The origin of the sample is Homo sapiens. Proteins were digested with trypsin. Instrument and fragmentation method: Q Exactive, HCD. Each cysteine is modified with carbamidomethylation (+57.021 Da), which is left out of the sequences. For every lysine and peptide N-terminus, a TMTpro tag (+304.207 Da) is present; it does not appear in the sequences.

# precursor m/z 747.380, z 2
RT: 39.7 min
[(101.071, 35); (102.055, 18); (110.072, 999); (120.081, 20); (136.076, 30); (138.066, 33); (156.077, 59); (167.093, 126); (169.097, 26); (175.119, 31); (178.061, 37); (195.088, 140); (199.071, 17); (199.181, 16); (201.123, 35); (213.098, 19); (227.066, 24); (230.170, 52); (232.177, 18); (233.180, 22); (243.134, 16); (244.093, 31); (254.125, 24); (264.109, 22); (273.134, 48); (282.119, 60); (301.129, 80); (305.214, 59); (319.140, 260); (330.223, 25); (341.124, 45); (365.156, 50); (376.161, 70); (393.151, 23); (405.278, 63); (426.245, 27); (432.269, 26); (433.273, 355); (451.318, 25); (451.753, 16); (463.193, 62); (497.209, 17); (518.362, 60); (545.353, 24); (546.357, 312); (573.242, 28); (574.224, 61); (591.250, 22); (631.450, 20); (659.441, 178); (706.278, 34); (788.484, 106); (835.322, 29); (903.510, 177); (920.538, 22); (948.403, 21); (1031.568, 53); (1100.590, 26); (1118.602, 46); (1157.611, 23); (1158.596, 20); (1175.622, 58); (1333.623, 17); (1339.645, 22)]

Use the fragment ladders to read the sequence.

A precursor at m/z 747.380 with charge 2+ means a neutral mass of 1492.745 Da.

The y ions, taken from the C-terminus, build up from water plus a proton (19.018):
y2 319.140: +300.122 = possibly H + Y, or N + W (order not shown)
y3 376.161: +57.021 = G
y4 463.193: +87.032 = S
y5 591.250: +128.057 = Q
y6 706.278: +115.028 = D
y7 835.322: +129.044 = E
y8 948.403: +113.081 = L/I
What is left from the last y ion to MH+: 545.35 = possibly L/I + Q, after taking off the terminal +304.21 (order not shown)

We read the b series from the N-terminus, starting from a proton (1.007):
b1 433.273: +432.266 = Q with the terminal +304.21
b2 546.357: +113.084 = L/I
b3 659.441: +113.084 = L/I
b4 788.484: +129.043 = E
b5 903.510: +115.026 = D
b6 1031.568: +128.058 = Q
b7 1118.602: +87.034 = S
b8 1175.622: +57.020 = G
Gap between the last b ion and the whole peptide (MH+, less water): 300.12 = possibly H + Y, or N + W (order not shown)

So far the sequence reads QLLEDQSG<gap 300.122>, with masses in place of the unread parts. I and L are not distinguished.

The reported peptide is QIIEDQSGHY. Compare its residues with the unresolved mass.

300.122: HY, 300.122 by calculation
The whole peptide comes to 1492.748 Da, against 1492.745 measured.

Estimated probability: 99%
What each peak is: 319.140 = y2 | 376.161 = y3 | 463.193 = y4 | 591.250 = y5 | 706.278 = y6 | 835.322 = y7 | 948.403 = y8 | 433.273 = b1 | 546.357 = b2 | 659.441 = b3 | 788.484 = b4 | 903.510 = b5 | 1031.568 = b6 | 1118.602 = b7 | 1175.622 = b8 | 301.129 = y2-H2O | 573.242 = y5-H2O | 574.224 = y5-NH3 | 1100.590 = b7-H2O | 1157.611 = b8-H2O | 1158.596 = b8-NH3 | 405.278 = a1 | 518.362 = a2 | 631.450 = a3 | 167.093 = int. GH-CO | 195.088 = int. GH | 243.134 = int. IE | 244.093 = int. DQ | 264.109 = int. SGH-H2O | 282.119 = int. SGH | 101.071 = immonium Q | 102.055 = immonium E | 110.072 = immonium H | 136.076 = immonium Y | 305.214 = intact tag